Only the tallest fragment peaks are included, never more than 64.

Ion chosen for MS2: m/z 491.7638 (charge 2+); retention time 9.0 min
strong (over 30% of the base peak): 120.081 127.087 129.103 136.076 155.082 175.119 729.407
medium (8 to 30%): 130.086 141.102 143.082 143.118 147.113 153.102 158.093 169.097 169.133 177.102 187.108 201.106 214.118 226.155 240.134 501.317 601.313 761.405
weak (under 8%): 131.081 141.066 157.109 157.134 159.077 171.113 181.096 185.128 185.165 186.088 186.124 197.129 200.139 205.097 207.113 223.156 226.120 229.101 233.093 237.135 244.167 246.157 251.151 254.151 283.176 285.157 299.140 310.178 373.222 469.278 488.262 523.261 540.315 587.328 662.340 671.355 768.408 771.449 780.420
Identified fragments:
imm. F	120.081
imm. Y	136.076
y(1)-H2O	157.109
y(1)-NH3	158.093
y(1)	175.119
a(2)	177.102
b(2)	205.097
y(2)	246.157
y(4)	523.261
y(5)-NH3	662.340
y(6)-NH3	761.405
Proposed sequence: GFVRNYAR (prob. 0.95)
Modifications: none
Elemental formula: C44H67N15O11
Calculated mass: 981.5144 Da
Matched intensity: 27%
Cleavages seen: 4 of 7
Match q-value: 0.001
Measured neutral mass: 981.513 Da
Order taken from the database: G1-F2, V3-R4, N5-Y6

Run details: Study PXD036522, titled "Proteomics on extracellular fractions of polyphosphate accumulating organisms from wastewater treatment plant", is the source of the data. The sample: organism: polyphosphate accumulating organism enrichment (Ca. Accumulibacter, Dechloromonas); material: extracellular polymeric substances of enrichment biomass; treatment: 13C-acetate labelling; medium: mineral medium with acetate and yeast extract; setting: anaerobic-aerobic sequencing batch reactor, end of aerobic phase; extract: alkaline EPS extraction (0.1 M NaOH, 80 °C). Proteolysis was carried out with trypsin. Instrument: Q Exactive, HCD.